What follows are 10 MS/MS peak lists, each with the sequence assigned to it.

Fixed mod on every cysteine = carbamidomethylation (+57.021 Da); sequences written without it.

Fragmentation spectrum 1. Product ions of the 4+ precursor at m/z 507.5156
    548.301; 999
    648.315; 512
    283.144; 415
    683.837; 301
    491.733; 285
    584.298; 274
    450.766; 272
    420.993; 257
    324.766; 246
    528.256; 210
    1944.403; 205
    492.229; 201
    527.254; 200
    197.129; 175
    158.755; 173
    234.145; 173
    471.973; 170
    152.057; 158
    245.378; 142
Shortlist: {"KSDSDLAQHALEALSVQSK": "good"}
Modifications: none
Precursor mass error: +0.1 ppm
Matched intensity: 46%
Bonds covered: 6 of 18
Protein match: Nuclear anchorage protein 1 (anc-1, Q9N4M4)
Order not shown by the fragments: K1-H9, L11-E12, S15-Q17, S18-K19
Fragment assignments: 234.145 -> y2; 491.733 -> b9^2; 527.254 -> b10^2; 548.301 -> y5; 648.315 -> b12^2; 683.837 -> b13^2

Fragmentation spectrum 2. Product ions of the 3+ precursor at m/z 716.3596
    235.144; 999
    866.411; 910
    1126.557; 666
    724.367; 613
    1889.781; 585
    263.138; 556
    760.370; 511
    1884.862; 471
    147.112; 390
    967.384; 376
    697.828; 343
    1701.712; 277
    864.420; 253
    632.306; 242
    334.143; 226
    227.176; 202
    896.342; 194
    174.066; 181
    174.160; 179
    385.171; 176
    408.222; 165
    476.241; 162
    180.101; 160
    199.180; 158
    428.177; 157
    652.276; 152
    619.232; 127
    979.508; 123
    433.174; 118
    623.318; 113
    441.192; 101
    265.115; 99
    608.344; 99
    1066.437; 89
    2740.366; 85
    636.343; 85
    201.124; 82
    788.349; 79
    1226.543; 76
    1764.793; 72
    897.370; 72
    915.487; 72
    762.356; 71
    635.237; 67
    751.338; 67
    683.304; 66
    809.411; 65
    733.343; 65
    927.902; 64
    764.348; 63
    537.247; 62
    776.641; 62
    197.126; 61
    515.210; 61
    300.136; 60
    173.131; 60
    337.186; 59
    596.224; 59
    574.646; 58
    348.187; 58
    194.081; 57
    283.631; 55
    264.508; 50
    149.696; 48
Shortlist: {"LLYTYVPSENSGVTFGANSK": "good"}
Modifications: none
Precursor mass error: -0.6 ppm
Matched intensity: 18%
Bonds covered: 7 of 19
Protein match: Probable delta-1-pyrroline-5-carboxylate synthase (alh-13, P54889)
Order not shown by the fragments: Y3-V6, P7-V13, G16-A17, N18-S19
Fragment assignments: 147.112 -> y1; 199.180 -> a2; 227.176 -> b2; 348.187 -> y3; 476.241 -> y5; 623.318 -> y6; 636.343 -> b5-H2O; 697.828 -> y14^2; 724.367 -> y7

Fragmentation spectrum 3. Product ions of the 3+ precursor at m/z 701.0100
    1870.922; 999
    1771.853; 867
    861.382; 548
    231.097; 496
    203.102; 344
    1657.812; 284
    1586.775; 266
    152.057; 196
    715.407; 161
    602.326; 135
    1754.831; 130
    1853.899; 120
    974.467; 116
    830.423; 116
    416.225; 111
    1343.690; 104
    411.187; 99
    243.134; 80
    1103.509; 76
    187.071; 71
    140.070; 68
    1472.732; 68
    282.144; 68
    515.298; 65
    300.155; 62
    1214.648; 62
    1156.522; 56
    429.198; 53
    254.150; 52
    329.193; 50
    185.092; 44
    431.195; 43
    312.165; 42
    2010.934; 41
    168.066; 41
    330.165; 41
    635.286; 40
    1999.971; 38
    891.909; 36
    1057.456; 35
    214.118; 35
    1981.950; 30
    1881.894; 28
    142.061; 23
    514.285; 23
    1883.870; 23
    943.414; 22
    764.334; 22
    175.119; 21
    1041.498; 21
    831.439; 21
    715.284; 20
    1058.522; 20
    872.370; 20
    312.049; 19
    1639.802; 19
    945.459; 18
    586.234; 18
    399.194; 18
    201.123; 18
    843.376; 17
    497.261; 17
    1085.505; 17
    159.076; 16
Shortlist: {"TEVNANEERLDDLSVSPGR": "firm"}
Modifications: none
Precursor mass error: -0.1 ppm
Matched intensity: 67%
Bonds covered: 15 of 18
Protein match: Serine/threonine-protein kinase spk-1 (spk-1, Q03563)
Order not shown by the fragments: R9-L10, P17-G18
Fragment assignments: 175.119 -> y1; 185.092 -> int(SP); 201.123 -> int(LS); 203.102 -> a2; 214.118 -> int(VN); 231.097 -> b2; 312.165 -> y3-NH3; 329.193 -> y3; 330.165 -> b3; 399.194 -> y4-NH3; 416.225 -> y4; 515.298 -> y5; 602.326 -> y6; 715.407 -> y7; 945.459 -> y9; 1214.648 -> y11; 1343.690 -> y12; 1472.732 -> y13; 1586.775 -> y14; 1639.802 -> y15-H2O; 1657.812 -> y15; 1754.831 -> b16-H2O; 1771.853 -> y16; 1853.899 -> y17-NH3; 1870.922 -> y17; 1981.950 -> y18-H2O; 1999.971 -> y18

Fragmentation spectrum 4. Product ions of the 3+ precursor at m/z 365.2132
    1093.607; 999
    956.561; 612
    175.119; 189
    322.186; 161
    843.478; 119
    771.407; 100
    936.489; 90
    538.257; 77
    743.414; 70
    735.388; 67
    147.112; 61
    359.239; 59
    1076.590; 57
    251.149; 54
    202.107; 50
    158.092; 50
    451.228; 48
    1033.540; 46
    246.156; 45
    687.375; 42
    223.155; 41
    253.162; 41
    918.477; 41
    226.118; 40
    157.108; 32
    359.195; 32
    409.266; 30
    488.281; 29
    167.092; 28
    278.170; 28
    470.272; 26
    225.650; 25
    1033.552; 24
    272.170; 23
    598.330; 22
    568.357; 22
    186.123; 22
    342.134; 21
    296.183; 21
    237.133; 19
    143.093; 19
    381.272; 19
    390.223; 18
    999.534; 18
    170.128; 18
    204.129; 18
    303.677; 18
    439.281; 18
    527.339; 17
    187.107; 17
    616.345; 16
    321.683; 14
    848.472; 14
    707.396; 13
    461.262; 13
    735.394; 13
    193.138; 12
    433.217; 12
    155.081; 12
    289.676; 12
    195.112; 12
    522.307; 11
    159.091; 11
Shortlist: {"HLRAQEIAR": "firm"}
Modifications: none
Precursor mass error: +2.3 ppm
Matched intensity: 39%
Bonds covered: 8 of 8
Protein match: Probable methylcrotonoyl-CoA carboxylase beta chain, mitochondrial (mccc-2, P34385)
Order not shown by the fragments: none
Fragment assignments: 157.108 -> y1-H2O; 158.092 -> y1-NH3; 175.119 -> y1; 204.129 -> b3^2; 223.155 -> a2; 246.156 -> y2; 251.149 -> b2; 303.677 -> b5^2; 359.195 -> b6-H2O^2; 359.239 -> y3; 390.223 -> b3-NH3; 461.262 -> b4-NH3; 470.272 -> y4-H2O; 488.281 -> y4; 598.330 -> y5-H2O; 616.345 -> y5; 687.375 -> y6; 707.396 -> a6; 735.388 -> b6; 843.478 -> y7; 848.472 -> b7; 956.561 -> y8

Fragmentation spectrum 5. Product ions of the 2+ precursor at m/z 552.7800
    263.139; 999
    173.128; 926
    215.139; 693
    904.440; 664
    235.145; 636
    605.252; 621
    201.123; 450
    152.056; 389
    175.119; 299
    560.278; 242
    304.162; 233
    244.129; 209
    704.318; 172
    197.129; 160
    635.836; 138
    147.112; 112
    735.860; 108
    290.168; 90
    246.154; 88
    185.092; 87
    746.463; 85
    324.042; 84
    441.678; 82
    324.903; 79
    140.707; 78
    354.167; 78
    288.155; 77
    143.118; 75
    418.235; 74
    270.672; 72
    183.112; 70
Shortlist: {"SISLVGEDER": "firm"}
Modifications: none
Precursor mass error: -0.4 ppm
Matched intensity: 43%
Bonds covered: 6 of 9
Protein match: RNA helicase (ddx-27, Q95XM9)
Order not shown by the fragments: S1-I2, G6-D8
Fragment assignments: 173.128 -> a2; 175.119 -> y1; 183.112 -> b2-H2O; 201.123 -> b2; 288.155 -> b3; 304.162 -> y2; 605.252 -> y5; 704.318 -> y6; 904.440 -> y8

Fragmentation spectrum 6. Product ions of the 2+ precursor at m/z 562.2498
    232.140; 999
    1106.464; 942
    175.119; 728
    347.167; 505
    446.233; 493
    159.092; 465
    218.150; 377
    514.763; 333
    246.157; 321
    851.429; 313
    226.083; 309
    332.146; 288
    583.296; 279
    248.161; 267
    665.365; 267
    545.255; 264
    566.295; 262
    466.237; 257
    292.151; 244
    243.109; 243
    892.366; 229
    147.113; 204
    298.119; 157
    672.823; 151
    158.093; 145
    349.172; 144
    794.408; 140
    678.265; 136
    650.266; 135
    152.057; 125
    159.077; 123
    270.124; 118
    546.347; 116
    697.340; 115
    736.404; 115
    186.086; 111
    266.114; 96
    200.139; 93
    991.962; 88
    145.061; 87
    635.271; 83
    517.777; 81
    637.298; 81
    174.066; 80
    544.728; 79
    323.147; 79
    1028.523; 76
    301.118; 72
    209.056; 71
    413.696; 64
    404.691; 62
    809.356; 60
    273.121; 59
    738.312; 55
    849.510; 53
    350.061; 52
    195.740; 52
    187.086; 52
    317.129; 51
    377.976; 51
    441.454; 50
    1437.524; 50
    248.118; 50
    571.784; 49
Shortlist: {"[Gln->pyro-Glu]-QWENHVDGR": "firm"}
Modifications: cyclisation to pyroglutamate on the N-terminus
Precursor mass error: +0.7 ppm
Matched intensity: 41%
Bonds covered: 7 of 8
Protein match: Dynein heavy chain, cytoplasmic (dhc-1, Q19020)
Order not shown by the fragments: Q1-W2
Fragment assignments: 158.093 -> y1-NH3; 159.092 -> imm. W; 175.119 -> y1; 232.140 -> y2; 270.124 -> a2; 292.151 -> y5^2; 298.119 -> b2; 347.167 -> y3; 349.172 -> y6^2; 404.691 -> y7-H2O^2; 413.696 -> y7^2; 446.233 -> y4; 583.296 -> y5; 650.266 -> a5; 678.265 -> b5; 697.340 -> y6; 809.356 -> y7-NH3; 892.366 -> b7

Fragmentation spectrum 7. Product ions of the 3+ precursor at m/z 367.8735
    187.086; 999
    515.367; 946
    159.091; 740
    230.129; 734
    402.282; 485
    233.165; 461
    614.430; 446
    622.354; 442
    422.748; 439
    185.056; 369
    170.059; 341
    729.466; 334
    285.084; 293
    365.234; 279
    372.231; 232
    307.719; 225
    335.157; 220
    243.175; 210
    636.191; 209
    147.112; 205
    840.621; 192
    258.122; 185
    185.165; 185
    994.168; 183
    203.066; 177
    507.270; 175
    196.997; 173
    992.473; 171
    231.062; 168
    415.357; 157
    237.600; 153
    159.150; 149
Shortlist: {"AWDDVIRVK": "firm"}
Modifications: none
Precursor mass error: +0.7 ppm
Matched intensity: 52%
Bonds covered: 6 of 8
Protein match: U3 small nucleolar ribonucleoprotein protein MPP10 (CELE_Y75B8A.7, Q9XW58)
Order not shown by the fragments: A1-W2, R7-V8
Fragment assignments: 147.112 -> y1; 159.091 -> imm. W; 203.066 -> int(DD-CO); 230.129 -> a2; 231.062 -> int(DD); 258.122 -> b2; 307.719 -> y5^2; 365.234 -> y6^2; 402.282 -> y3; 422.748 -> y7^2; 507.270 -> y8-NH3^2; 515.367 -> y4; 614.430 -> y5; 729.466 -> y6

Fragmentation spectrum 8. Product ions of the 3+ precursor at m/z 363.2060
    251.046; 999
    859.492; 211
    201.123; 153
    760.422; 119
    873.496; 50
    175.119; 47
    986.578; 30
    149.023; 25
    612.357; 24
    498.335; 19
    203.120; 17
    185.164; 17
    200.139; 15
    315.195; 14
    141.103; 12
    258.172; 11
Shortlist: {"DLVMNALRR": "firm"}
Modifications: none
Precursor mass error: -0.6 ppm
Matched intensity: 33%
Bonds covered: 5 of 8
Protein match: AFG3-like protein spg-7 (spg-7, Q9N3T5)
Order not shown by the fragments: D1-L2, A6-R8
Fragment assignments: 175.119 -> y1; 201.123 -> a2; 258.172 -> y4^2; 315.195 -> y5^2; 612.357 -> y5-NH3; 760.422 -> y6; 859.492 -> y7

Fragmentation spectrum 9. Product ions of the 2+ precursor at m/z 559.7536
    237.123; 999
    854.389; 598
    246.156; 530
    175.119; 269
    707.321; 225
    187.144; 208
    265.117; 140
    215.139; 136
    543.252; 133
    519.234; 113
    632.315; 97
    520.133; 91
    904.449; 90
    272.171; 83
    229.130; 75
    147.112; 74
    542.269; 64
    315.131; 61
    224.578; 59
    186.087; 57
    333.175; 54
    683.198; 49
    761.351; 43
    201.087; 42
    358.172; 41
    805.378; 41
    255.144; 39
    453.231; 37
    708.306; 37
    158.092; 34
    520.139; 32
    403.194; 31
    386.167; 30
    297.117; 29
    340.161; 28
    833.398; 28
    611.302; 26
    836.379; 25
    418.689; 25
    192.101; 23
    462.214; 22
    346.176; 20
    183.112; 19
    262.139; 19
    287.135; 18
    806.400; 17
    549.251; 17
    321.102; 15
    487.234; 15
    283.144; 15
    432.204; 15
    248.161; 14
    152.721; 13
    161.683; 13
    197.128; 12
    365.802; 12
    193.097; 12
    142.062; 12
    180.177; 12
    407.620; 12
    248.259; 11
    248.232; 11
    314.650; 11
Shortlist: {"TYFGTSEADK": "firm"}
Modifications: none
Precursor mass error: -0.1 ppm
Matched intensity: 44%
Bonds covered: 7 of 9
Protein match: rRNA biogenesis protein RRP36 (CELE_T22H9.1, Q8MNX1)
Order not shown by the fragments: T1-Y2, G4-T5
Fragment assignments: 147.112 -> y1; 201.087 -> int(EA); 237.123 -> a2; 262.139 -> y2; 265.117 -> b2; 333.175 -> y3; 418.689 -> y8-H2O^2; 462.214 -> y4; 549.251 -> y5; 707.321 -> y7; 836.379 -> y8-H2O; 854.389 -> y8

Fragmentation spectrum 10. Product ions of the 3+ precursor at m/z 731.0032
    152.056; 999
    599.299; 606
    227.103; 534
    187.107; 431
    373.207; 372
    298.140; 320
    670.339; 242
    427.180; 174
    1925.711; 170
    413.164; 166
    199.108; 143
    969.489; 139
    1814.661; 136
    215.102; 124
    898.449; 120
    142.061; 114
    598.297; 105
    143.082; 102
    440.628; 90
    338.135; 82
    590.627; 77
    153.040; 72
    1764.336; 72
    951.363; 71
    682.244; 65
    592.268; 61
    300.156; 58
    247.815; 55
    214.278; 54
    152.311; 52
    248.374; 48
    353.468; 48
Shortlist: {"DVEPEAEPEPEADIAPEPEK": "good"}
Modifications: none
Precursor mass error: +1.2 ppm
Matched intensity: 48%
Bonds covered: 7 of 19
Protein match: SAP domain-containing protein (acin-1, P91156)
Order not shown by the fragments: D1-V2, E3-E9, P10-E11, D13-I14, P16-E17, P18-K20
Fragment assignments: 187.107 -> y3^2; 215.102 -> b2; 298.140 -> int(PEA); 300.156 -> y5^2; 373.207 -> y3; 413.164 -> int(PEAD); 427.180 -> int(EPEA); 598.297 -> y11^2; 599.299 -> y5; 670.339 -> y6; 898.449 -> y8; 969.489 -> y9

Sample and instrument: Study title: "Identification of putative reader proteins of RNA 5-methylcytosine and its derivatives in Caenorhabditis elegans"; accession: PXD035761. Sample organism: Caenorhabditis elegans. Peptides were produced with trypsin as the protease. Mass spectrometer used: Q Exactive. Where isotope peaks gave a fragment's charge, it was converted to its singly charged m/z.